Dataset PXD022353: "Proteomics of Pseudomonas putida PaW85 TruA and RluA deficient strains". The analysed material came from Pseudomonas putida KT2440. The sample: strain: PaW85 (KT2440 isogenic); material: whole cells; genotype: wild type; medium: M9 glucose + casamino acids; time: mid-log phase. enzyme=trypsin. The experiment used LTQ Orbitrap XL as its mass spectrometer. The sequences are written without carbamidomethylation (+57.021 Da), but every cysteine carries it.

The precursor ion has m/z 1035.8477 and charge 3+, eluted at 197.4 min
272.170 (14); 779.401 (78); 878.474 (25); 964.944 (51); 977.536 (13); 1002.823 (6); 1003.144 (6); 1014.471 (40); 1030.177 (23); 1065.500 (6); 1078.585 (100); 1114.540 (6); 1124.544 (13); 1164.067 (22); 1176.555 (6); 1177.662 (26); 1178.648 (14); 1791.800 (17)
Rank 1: VPGDDAEFTRDLFEAQHVTVVPGSYLSR (0.60)
Precursor neutral mass: 3104.521 Da
Annotation:
779.401 y7
878.474 y8
977.536 y9
1078.585 y10
1177.662 y11
1002.823 y27^3
1791.800 b16
964.944 b17^2
1014.471 b18^2
1114.540 b20^2
1164.067 b21^2
1030.177 prec-NH3^3